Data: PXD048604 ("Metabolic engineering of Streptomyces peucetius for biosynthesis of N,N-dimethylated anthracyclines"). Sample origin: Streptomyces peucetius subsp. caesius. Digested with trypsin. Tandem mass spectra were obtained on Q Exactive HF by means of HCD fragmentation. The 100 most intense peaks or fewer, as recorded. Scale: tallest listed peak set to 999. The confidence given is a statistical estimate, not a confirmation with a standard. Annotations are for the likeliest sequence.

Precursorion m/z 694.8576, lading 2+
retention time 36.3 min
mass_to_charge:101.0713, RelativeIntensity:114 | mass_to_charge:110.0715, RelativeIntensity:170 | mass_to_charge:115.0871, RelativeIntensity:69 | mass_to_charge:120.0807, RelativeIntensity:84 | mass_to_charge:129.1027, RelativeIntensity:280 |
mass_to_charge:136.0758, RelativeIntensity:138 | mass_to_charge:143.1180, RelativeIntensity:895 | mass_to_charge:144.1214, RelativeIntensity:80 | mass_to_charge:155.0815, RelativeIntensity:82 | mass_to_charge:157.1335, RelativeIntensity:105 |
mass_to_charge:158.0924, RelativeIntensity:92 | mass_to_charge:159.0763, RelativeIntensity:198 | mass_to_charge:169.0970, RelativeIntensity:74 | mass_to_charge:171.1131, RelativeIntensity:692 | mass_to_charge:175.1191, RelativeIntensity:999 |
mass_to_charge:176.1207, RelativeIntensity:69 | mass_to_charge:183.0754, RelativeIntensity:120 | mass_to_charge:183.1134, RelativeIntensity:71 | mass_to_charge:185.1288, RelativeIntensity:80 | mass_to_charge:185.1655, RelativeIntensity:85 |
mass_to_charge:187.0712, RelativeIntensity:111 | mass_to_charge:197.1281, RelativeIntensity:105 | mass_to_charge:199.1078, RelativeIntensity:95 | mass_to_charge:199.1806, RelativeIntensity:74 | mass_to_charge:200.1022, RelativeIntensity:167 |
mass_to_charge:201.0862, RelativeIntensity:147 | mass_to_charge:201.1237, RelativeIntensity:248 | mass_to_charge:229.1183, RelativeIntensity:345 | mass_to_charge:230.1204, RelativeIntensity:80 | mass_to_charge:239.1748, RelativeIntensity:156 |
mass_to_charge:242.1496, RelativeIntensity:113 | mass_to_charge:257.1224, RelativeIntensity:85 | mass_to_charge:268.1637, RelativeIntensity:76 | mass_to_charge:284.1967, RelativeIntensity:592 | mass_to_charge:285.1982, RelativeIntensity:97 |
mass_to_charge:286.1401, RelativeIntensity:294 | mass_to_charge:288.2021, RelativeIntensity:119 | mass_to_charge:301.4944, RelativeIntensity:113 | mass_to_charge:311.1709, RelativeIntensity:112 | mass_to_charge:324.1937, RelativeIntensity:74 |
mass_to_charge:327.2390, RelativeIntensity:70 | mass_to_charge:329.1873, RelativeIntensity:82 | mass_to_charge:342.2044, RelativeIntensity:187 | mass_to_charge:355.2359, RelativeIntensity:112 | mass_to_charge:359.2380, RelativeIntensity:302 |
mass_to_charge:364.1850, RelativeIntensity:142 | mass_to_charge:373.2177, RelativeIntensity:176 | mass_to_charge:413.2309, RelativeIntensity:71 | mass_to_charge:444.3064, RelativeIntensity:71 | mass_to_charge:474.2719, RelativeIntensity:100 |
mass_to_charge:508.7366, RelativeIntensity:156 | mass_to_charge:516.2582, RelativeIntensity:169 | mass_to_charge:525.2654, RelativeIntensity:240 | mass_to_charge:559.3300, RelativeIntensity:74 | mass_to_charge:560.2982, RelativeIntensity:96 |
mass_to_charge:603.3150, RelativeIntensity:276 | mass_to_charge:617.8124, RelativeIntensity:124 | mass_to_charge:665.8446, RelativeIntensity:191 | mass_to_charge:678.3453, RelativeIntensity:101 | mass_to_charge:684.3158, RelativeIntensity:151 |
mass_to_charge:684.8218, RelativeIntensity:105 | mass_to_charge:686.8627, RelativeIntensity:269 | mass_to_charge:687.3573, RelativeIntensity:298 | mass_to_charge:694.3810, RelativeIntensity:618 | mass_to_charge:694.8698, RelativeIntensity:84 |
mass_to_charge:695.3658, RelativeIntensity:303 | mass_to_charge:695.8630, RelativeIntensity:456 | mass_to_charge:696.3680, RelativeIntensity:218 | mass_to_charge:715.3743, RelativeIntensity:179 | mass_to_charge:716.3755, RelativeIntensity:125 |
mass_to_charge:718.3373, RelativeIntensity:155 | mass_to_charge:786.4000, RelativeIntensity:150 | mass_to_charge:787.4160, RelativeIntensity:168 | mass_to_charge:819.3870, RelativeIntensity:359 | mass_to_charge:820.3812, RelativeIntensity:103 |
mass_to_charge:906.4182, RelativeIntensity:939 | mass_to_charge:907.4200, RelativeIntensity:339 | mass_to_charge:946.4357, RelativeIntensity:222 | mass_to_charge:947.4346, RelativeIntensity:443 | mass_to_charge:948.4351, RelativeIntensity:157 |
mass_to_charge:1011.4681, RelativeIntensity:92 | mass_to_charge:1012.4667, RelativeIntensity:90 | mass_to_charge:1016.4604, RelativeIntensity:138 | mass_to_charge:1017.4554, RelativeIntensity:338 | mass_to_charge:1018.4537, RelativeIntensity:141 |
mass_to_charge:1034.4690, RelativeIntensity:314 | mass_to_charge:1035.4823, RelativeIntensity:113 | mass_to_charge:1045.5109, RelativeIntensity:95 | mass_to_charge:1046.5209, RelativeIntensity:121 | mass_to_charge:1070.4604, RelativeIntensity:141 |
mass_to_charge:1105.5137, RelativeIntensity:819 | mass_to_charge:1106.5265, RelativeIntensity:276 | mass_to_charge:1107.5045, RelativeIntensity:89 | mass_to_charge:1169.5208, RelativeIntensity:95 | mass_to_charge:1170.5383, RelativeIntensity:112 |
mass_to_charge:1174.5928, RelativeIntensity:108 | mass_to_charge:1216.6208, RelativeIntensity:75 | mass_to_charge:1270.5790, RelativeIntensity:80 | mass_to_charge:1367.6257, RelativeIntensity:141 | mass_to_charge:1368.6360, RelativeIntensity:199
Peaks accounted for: 175.1191: y1, 906.4182: y8, 143.1180: a2, 1105.5137: y10, 171.1131: b2, 284.1967: b3, 819.3870: y7, 907.4200: y8 iso1, 1017.4554: y9-NH3, 1034.4690: y9, 359.2380: y3, 603.3150: y5, 1106.5265: y10 iso1, 159.0763: int. DA-CO, 200.1022: int. AQ, 508.7366: y9-H2O^2+, 718.3373: y6, 786.4000: b8, 1018.4537: y9-NH3 iso1, 1016.4604: y9-H2O, 288.2021: y2, 101.0713: Imm-Q, 355.2359: b4, 187.0712: int. DA, 157.1335: int. IA-CO, 474.2719: y4, 285.1982: b3 iso1, 158.0924: y1-NH3, 144.1214: a2 iso1, 185.1288: int. IA, 327.2390: a4, 176.1207: y1 iso1
Likeliest peptide: GLIAQSTDEDALR
Estimated confidence: confident
PTMs: none
Precursor error: +4.6 ppm
Explained intensity: 47%
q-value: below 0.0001
Observed mass: 1387.701 Da
Likely co-fragmented peptide: EVLVC[Carbamidomethyl]AGAVDTPR (2+, m/z 693.86): 229.1183: b2, 342.2044: b3, 373.2177: y3, 715.3743: y7, 946.4357: y9, 1045.5109: y10